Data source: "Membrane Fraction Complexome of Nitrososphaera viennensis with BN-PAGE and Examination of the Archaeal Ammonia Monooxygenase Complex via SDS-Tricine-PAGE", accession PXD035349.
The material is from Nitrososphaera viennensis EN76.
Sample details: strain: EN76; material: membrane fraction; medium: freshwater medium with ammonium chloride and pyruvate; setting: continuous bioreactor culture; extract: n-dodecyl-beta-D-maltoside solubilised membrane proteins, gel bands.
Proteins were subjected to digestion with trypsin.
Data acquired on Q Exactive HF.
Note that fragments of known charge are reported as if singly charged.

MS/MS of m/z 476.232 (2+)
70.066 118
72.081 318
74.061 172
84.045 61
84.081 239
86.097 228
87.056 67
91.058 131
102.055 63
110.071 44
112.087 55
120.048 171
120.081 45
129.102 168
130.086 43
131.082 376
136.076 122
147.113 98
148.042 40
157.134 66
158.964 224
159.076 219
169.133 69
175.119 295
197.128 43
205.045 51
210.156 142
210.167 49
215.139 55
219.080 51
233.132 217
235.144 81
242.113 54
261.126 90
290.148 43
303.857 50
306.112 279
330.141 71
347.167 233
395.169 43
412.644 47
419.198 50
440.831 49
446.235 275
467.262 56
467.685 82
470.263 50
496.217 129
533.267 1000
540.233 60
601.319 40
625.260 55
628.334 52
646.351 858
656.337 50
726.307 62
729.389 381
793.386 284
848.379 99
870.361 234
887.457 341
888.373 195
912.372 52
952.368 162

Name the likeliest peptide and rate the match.
SAM(+15.99)LSVGDR - firm

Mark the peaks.
533.267 = y_5 | 646.351 = y_6 | 729.389 = y_7-CH4SO | 131.082 = a_2 | 72.081 = imm. V | 175.119 = y_1 | 793.386 = y_7 | 306.112 = b_3 | 446.235 = y_4 | 347.167 = y_3 | 86.097 = imm. L/I | 159.076 = b_2 | 233.132 = int M(+15.99)L-CO | 261.126 = int M(+15.99)L | 330.141 = y_3-NH3 | 112.087 = imm. R-NH3 | 242.113 = b_3-CH4SO | 219.080 = int AM(+15.99) | 419.198 = b_4 | 290.148 = y_2

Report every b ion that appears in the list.
b2, b3 and b4.

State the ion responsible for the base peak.
The peak at m/z 533.267 is assigned to y_5, which represents the last 5 residues (SVGDR), charge 1+.